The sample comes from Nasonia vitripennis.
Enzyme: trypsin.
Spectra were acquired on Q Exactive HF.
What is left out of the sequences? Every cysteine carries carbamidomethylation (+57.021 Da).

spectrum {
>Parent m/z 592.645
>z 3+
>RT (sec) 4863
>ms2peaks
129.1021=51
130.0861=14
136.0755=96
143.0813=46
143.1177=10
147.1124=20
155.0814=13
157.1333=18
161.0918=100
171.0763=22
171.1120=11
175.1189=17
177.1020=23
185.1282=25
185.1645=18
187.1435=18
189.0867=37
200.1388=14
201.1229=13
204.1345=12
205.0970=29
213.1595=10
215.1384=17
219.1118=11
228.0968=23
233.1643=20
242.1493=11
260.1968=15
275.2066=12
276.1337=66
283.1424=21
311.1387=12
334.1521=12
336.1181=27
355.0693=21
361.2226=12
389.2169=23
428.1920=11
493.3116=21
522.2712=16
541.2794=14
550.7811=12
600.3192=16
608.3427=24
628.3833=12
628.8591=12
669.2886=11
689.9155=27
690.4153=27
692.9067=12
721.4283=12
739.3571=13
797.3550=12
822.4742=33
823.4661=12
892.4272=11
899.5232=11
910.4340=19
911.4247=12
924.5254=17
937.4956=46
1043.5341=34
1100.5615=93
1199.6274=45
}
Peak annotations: 147.1124 is y1 +K; 275.2066 is y2 +K; 493.3116 is y4 +FA; 608.3427 is y5 +D; 721.4283 is y6 +L; 822.4742 is y7 +T; 937.4956 is y8 +D; 1100.5615 is y9 +Y; 550.7811 is y9++; 1199.6274 is y10 +V; 600.3192 is y10++; 189.0867 is b2 +ST; 129.1021 is y1-H2O; 130.0861 is y1-NH3; 171.0763 is b2-H2O; 228.0968 is b3-H2O; 161.0918 is a2; 157.1333 is internal-AL-CO; 177.1020 is internal-GF-CO; 185.1282 is internal-AL; 185.1645 is internal-LV-CO; 187.1435 is internal-TL-CO; 200.1388 is internal-AK; 205.0970 is internal-GF; 213.1595 is internal-LV; 215.1384 is internal-TL; 219.1118 is internal-FA; 276.1337 is internal-GFA; 389.2169 is internal-GFAL; 136.0755 is immonium Y
Ranking:
  STGFALVYDTLDFAKK [99%]
Modified residues: none; Theoretical neutral mass: 1774.9142 Da; Intensity explained: 63%; Bond coverage: 10 of 15; Species: Nasonia vitripennis; Observed mass: 1774.913 Da; Residues the ladder does not order: S1-T2, G3-L6, F13-A14